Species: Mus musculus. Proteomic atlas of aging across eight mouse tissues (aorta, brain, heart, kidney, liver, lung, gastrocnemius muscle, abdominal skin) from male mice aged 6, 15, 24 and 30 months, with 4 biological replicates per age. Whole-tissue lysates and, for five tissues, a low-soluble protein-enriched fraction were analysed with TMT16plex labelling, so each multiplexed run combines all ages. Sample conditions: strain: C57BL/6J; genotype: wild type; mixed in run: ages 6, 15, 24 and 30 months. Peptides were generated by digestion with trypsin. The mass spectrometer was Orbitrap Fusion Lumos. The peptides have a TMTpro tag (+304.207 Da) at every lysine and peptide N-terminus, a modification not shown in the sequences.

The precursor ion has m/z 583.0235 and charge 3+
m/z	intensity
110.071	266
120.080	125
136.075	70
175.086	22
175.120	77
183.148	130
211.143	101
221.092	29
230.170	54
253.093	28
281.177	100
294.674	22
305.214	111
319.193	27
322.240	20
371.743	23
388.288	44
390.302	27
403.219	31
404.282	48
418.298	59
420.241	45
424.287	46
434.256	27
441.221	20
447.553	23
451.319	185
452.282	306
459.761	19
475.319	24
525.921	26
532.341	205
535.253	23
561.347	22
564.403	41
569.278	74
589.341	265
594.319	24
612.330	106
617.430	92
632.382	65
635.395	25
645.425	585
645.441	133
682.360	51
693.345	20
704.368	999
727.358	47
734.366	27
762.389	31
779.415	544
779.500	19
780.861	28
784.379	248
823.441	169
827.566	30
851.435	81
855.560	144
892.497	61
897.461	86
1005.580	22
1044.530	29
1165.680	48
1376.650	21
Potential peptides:
#1 IGGLPLIPIQHER: 0.99
Elemental formula: C74[13C]7H136N20[15N]2O20
Bonds covered: 11 of 12
Source protein: Arf-GAP with Rho-GAP domain, ANK repeat and PH domain-containing protein 2 (Arap2, Q8BZ05)
Protein's organism: Mus musculus
Assigned peaks: imm H at 110.071, y(1) at 175.120, whole tag at 305.214, a(1) at 390.302, b(1) at 418.298, y(3) at 441.221, b(2) at 475.319, b(3) at 532.341, y(4) at 569.278, a(4) at 617.430, b(4) at 645.425, y(5) at 682.360, y(6)-NH3 at 762.389, y(6) at 779.415, a(6) at 827.566, b(6) at 855.560, y(7) at 892.497, y(8) at 1005.580